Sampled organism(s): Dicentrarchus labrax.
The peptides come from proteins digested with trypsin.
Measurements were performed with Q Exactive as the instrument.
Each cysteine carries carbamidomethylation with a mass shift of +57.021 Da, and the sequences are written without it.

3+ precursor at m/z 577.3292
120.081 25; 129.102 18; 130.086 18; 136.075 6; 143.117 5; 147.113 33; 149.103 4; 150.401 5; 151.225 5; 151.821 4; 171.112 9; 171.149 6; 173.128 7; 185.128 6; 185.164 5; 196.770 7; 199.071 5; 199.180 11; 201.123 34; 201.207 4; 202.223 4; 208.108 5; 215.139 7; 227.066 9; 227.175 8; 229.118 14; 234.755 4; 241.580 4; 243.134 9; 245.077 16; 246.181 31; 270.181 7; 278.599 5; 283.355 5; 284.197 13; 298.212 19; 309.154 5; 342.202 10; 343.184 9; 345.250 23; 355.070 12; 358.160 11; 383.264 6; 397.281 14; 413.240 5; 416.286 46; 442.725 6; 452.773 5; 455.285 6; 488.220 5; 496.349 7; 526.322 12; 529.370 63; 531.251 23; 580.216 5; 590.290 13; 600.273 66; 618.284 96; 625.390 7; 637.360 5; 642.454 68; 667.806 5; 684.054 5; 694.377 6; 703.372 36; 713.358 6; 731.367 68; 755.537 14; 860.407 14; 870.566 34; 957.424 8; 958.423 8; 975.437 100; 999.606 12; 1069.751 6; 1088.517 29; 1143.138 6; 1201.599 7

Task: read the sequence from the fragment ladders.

Precursor m/z 577.3292 at 3+ works out to 1728.966 Da neutral mass.

With water plus a proton (19.018) as the starting point, the y ladder from the C-terminus reads:
y1 147.113: +128.095 = K
y2 246.181: +99.068 = V
y3 345.250: +99.069 = V
y4 416.286: +71.036 = A
y5 529.370: +113.084 = L/I
y6 642.454: +113.084 = L/I
y7 755.537: +113.083 = L/I
y8 870.566: +115.029 = D
y9 999.606: +129.040 = E
MH+ minus the last y ion: 730.37 = residues left unassigned

From the N-terminus, the b series, with one proton (1.007) as its origin:
b(n) 531.251: +530.244 = residues left unassigned
b(n) 618.284: +87.033 = S
b(n) 731.367: +113.083 = L/I
b(n) 860.407: +129.040 = E
b(n) 975.437: +115.030 = D
b(n) 1088.517: +113.080 = L/I
b(n) 1201.599: +113.082 = L/I

Partial sequence: <530.244>SLEDLLLAVVK. L = Leu or Ile.

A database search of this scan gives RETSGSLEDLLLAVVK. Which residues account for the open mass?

530.244 Da is RETSG, whose residues add up to 530.245.
Calculated mass 1728.962 Da; observed 1728.966 Da.

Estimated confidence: confident, 99%
Fragment matches: 147.113 [y1] | 246.181 [y2] | 345.250 [y3] | 173.128 [y3++] | 416.286 [y4] | 529.370 [y5] | 642.454 [y6] | 755.537 [y7] | 870.566 [y8] | 999.606 [y9] | 531.251 [b5] | 618.284 [b6] | 731.367 [b7] | 860.407 [b8] | 975.437 [b9] | 488.220 [b9++] | 1088.517 [b10] | 1201.599 [b11] | 129.102 [y1-H2O] | 130.086 [y1-NH3] | 600.273 [b6-H2O] | 713.358 [b7-H2O] | 957.424 [b9-H2O] | 590.290 [a6] | 703.372 [a7] | 143.117 [AV-CO internal] | 171.112 [AV internal] | 185.128 [LA internal] | 199.180 [LL-CO internal] | 201.123 [SL internal] | 215.139 [LE-CO internal] | 227.066 [ED-H2O internal] | 227.175 [LL internal] | 229.118 [DL internal] | 243.134 [LE internal] | 245.077 [ED internal] | 270.181 [AVV internal] | 284.197 [LAV internal] | 298.212 [LLA internal] | 342.202 [DLL internal] | 358.160 [LED internal] | 383.264 [LAVV internal] | 397.281 [LLAV internal] | 455.285 [DLLL internal] | 958.423 [b9-H2O iso1]